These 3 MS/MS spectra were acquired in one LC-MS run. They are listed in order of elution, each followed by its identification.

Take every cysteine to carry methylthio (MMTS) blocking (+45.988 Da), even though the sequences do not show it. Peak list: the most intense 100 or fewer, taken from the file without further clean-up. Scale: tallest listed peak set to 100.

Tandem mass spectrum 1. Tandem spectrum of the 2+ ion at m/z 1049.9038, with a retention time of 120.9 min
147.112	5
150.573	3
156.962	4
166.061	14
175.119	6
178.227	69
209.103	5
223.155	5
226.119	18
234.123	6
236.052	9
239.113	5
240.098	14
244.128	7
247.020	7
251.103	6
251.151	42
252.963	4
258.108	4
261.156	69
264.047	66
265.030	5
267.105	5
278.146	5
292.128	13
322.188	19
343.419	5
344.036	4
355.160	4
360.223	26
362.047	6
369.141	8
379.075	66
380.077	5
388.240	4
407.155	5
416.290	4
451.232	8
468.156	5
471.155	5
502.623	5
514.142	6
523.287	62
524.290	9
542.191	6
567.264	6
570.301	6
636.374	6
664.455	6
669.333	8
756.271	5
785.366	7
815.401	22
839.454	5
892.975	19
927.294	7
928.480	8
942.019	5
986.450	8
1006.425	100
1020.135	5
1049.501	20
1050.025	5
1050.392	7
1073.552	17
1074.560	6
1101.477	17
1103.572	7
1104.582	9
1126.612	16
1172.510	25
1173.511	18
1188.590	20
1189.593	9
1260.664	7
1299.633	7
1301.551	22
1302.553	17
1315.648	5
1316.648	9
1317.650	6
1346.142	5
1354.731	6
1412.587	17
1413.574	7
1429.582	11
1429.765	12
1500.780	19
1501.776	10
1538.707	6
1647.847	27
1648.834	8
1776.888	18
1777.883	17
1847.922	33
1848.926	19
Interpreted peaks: 147.11: y1, 236.05: a2, 244.13: y2-NH3, 247.02: b2-NH3, 261.16: y2, 264.05: b2, 360.22: y3, 362.05: b3-NH3, 379.08: b3, 380.08: b3 13C, 407.16: DYQ internal, 523.29: y4, 524.29: y4 13C, 636.37: y5, 785.37: y6, 927.29: b7, 986.45: y8, 1101.48: y9, 1172.51: y10, 1173.51: y10 13C, 1301.55: y11, 1302.55: y11 13C, 1412.59: y12-NH3
What it could be:
* NCDYQQEADNSCIYVNK [confident]
Error: +1.4 ppm
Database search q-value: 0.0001
Protein: DNA-directed RNA polymerase II subunit RPB9 (Polr2i, P60898)
Position in protein: 41-57

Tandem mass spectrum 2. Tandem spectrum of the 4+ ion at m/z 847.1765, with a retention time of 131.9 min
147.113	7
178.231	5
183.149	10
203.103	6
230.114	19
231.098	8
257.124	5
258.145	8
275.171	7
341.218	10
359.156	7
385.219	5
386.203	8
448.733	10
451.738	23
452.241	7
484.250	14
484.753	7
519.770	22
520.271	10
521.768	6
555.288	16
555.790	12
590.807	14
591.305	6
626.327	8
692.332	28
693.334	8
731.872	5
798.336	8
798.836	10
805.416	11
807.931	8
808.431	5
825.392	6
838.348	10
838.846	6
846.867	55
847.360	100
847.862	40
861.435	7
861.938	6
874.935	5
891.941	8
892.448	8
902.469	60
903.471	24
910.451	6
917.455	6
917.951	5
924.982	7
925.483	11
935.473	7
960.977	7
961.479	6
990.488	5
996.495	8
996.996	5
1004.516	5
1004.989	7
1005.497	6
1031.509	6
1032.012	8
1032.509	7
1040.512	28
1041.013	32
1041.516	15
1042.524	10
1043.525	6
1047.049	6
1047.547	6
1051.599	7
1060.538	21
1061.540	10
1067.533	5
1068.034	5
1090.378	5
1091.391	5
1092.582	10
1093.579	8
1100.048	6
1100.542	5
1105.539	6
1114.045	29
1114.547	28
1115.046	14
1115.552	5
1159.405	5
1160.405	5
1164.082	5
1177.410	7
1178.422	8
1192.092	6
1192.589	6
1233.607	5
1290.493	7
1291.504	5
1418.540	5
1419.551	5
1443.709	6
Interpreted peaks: 203.10: a2, 231.10: b2, 258.15: VGT internal, 359.16: b3, 451.74: y8++, 452.24: y8++ 13C, 521.77: y10-H2O++, 692.33: y6, 693.33: y6 13C, 805.42: y7, 891.94: b16++, 892.45: b16++ 13C, 902.47: y8, 903.47: y8 13C, 1004.99: b18++, 1005.50: b18++ 13C, 1031.51: b19-H2O++, 1032.01: b19-H2O++ 13C, 1032.51: b19-H2O++ 13C2, 1040.51: b19++, 1041.01: b19++ 13C, 1041.52: b19++ 13C2, 1060.54: y10, 1061.54: y10 13C, 1105.54: b20-NH3++, 1114.05: b20++, 1114.55: b20++ 13C, 1115.05: b20++ 13C2, 1115.55: b20++ 13C3, 1192.09: b22++, 1192.59: b22++ 13C, 1233.61: b23-H2O++, 1443.71: b13
What it could be:
* TEQPSPVVHSFPHPELPEAFVGTPISNTSQR [confident]
Error: +0.9 ppm
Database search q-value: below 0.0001
Protein: Protein ELYS (Ahctf1, Q8CJF7)
Position in protein: 1083-1113

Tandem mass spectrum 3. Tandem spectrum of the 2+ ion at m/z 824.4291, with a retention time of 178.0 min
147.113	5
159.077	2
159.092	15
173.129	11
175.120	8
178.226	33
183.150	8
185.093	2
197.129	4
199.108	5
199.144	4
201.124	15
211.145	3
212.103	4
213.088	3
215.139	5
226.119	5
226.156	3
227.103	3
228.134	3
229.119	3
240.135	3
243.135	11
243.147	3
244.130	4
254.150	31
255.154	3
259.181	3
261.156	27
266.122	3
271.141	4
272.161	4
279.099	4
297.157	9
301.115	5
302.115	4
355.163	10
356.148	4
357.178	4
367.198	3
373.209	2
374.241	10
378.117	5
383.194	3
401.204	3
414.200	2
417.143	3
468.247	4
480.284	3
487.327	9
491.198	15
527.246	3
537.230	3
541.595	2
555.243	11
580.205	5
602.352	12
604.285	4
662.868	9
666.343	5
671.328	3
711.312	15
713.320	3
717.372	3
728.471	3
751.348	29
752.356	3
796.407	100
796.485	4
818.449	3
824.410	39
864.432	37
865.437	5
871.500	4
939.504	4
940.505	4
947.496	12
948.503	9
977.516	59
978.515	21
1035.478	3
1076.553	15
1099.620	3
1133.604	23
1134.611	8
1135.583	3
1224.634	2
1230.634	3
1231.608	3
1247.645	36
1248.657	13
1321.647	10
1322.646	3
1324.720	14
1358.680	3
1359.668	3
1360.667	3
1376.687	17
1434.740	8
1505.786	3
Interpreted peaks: 147.11: y1, 159.08: b2, 243.15: y2-H2O, 244.13: y2-NH3, 254.15: b3-H2O, 255.15: b3-H2O 13C, 261.16: y2, 271.14: NGV internal, 272.16: b3, 301.12: ENG internal, 357.18: LEN internal, 373.21: a4, 374.24: y3, 378.12: LCD internal, 383.19: b4-H2O, 401.20: b4, 414.20: LENG internal, 487.33: y4, 491.20: LLCD internal, 555.24: b6-NH3, 602.35: y5, 751.35: y6, 752.36: y6 13C, 864.43: y7, 865.44: y7 13C, 977.52: y8, 978.52: y8 13C, 1133.60: y10, 1134.61: y10 13C, 1230.63: y11-NH3, 1247.65: y11, 1248.66: y11 13C, 1358.68: y12-H2O, 1376.69: y12
What it could be:
* ASLENGVLLCDLINK [confident]
Error: +3.9 ppm
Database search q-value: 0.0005
Protein: LIM domain only 7 (Lmo7, A0AAQ4VMW3)
Position in protein: 37-51

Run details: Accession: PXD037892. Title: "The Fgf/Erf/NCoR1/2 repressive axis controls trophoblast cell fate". The origin of the sample is Mus musculus. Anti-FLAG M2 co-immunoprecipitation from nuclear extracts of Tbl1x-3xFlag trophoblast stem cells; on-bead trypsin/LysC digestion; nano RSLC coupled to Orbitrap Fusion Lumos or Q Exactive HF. The sample: strain: TSGFP trophoblast stem cell line; material: trophoblast stem cells; genotype: Tbl1x-3xFlag overexpression; treatment: PD0325901; dose: 3 µM; extract: anti-FLAG co-immunoprecipitation of nuclear extract, on-bead digest; method: Orbitrap Fusion Lumos. The enzyme used for digestion was trypsin. Fragmentation was done with HCD.